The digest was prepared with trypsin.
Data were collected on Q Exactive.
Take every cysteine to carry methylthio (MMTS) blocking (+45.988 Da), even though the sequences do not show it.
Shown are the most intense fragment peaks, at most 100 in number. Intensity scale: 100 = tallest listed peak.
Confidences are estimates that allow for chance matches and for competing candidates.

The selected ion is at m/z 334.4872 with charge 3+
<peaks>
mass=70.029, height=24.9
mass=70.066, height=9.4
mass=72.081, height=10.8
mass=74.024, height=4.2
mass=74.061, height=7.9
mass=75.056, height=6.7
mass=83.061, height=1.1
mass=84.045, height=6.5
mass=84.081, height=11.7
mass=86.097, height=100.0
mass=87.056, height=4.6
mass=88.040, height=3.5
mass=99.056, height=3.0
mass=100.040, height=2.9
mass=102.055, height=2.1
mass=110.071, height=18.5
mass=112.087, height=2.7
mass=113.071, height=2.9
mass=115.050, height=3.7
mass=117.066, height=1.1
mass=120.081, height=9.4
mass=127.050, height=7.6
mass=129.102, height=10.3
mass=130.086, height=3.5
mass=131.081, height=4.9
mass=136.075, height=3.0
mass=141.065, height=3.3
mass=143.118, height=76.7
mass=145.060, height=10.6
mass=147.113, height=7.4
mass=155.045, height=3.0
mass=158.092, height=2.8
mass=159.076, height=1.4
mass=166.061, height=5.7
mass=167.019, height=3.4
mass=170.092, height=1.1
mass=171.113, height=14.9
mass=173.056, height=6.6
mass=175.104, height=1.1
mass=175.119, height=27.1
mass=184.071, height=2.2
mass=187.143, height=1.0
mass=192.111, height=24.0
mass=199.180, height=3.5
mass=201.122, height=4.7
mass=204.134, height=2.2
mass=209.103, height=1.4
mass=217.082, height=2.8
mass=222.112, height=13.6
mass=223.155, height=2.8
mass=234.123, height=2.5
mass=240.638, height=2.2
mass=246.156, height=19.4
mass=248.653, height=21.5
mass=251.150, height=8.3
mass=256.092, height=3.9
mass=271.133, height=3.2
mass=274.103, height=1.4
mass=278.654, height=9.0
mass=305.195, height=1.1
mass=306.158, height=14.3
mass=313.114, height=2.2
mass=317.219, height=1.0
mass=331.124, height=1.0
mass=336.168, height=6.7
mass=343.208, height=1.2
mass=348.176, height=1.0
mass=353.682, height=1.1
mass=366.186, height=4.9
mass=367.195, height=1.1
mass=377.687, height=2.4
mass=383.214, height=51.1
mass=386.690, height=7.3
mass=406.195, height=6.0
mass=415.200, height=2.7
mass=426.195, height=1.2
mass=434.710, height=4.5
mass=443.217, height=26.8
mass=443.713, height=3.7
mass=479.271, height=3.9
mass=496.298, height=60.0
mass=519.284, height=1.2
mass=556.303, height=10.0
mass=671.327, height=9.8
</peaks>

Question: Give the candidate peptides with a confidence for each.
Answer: N[Deamidated]GGTDIHMR (0.99)

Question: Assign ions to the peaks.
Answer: 175.119 (y1), 306.158 (y2), 443.217 (y3), 222.112 (y3(2+)), 556.303 (y4), 278.654 (y4(2+)), 671.327 (y5), 336.168 (y5(2+)), 386.690 (y6(2+)), 415.200 (y7(2+)), 443.713 (y8(2+)), 173.056 (b2), 331.124 (b4), 158.092 (y1-NH3), 426.195 (y3-NH3), 377.687 (y6-H2O(2+)), 406.195 (y7-H2O(2+)), 434.710 (y8-H2O(2+)), 155.045 (b2-H2O), 313.114 (b4-H2O), 88.040 (a1), 145.060 (a2), 256.092 (int. GTD-H2O), 274.103 (int. GTD), 74.061 (imm. T), 86.097 (imm. L/I), 110.071 (imm. H), 112.087 (imm. R-NH3)

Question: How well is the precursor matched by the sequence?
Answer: That is an error of +0.1 ppm, since the calculated m/z is 334.4872.

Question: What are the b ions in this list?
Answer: b2 and b4.

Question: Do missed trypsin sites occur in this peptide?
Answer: No site was missed.